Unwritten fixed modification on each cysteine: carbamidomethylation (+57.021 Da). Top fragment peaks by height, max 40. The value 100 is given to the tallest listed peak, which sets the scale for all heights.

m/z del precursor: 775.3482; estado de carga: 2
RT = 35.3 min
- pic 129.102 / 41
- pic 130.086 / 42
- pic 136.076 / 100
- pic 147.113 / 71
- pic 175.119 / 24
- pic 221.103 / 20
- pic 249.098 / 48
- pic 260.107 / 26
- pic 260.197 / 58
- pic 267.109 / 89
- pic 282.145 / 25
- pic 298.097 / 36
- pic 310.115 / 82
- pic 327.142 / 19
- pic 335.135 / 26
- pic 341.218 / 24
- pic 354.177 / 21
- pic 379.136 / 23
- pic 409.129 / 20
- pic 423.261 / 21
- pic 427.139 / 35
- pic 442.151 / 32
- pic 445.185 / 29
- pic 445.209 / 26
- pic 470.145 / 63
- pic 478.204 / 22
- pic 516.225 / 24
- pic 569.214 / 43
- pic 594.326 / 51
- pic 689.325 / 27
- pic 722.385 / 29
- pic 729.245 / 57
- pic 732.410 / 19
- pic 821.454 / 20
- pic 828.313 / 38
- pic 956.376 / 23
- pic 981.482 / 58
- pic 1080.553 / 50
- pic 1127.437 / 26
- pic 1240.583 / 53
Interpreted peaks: 147.113 [y1 +K]; 260.197 [y2 +I]; 423.261 [y3 +Y]; 594.326 [y5 +GN]; 722.385 [y6 +Q]; 821.454 [y7 +V]; 981.482 [y8 +C]; 1080.553 [y9 +V]; 1240.583 [y10 +C]; 689.325 [y11 2+ +H]; 310.115 [b2 +[+43.0058]-EH]; 470.145 [b3 +C]; 569.214 [b4 +V]; 729.245 [b5 +C]; 828.313 [b6 +V]; 956.376 [b7 +Q]; 1127.437 [b9 +GN]; 129.102 [y1-H2O]; 130.086 [y1-NH3]; 442.151 [a3]; 260.107 [int. CV]; 298.097 [int. HC]; 335.135 [int. GNY]; 445.185 [int. CVQG]; 136.076 [imm. Y]
Possible sequences:
#1 [+43.0058]-EHCVCVQGNYIK, probability 99%
Modifications: carbamylation on the N-terminus
Chemical formula: C64H100N20O21S2
Calculated mass: 1548.6813 Da
Bonds covered: 10 of 11
Source protein: CTD small phosphatase-like protein 2 (CTDSPL2, Q05D32)
Taxon: Homo sapiens
Neutral mass: 1548.682 Da
Residues whose order the peaks leave open: G8-N9

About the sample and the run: This one is from Homo sapiens. The sample: clinical group: histologically normal; time: adult; material: CD4+ T cells; extract: basic reversed-phase peptide fractionation; method: basic reversed-phase fractionation, LTQ Orbitrap Elite; fraction: 19. Proteins were proteolysed with trypsin. The spectra were recorded with HCD fragmentation.